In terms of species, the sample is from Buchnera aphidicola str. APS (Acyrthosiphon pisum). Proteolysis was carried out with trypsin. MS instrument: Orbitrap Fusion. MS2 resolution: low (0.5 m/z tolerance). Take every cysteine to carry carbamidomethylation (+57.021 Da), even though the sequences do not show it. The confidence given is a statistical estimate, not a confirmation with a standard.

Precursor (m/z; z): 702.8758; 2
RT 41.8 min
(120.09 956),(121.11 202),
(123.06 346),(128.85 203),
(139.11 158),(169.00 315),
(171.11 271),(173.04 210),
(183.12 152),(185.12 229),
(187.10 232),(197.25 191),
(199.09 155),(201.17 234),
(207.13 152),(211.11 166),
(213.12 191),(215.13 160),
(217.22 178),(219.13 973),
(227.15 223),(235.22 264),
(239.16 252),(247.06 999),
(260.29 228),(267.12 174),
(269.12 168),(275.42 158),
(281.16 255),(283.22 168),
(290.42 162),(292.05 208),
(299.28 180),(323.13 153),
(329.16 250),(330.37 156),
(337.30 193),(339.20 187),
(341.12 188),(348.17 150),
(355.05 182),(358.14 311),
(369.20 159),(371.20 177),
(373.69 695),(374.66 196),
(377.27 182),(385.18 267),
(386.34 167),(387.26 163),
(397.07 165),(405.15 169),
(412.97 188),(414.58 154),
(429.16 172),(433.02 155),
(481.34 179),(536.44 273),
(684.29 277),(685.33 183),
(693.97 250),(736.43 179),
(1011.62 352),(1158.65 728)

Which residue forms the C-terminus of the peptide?
Lysine, i.e. K.

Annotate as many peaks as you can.
ion	m/z
y2 +IK	260.29
y4 +YL	536.44
y6 +EA	736.43
y9 +STS	1011.62
y10 +F	1158.65
b2 +FV	247.06
b4 +FS	481.34
a2	219.13
precursor-H2O^2	693.97

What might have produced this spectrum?
- FVFSTSEAYLIK, firm

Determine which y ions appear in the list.
y2, y4, y6, y9 and y10.

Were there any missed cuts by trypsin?
No, none.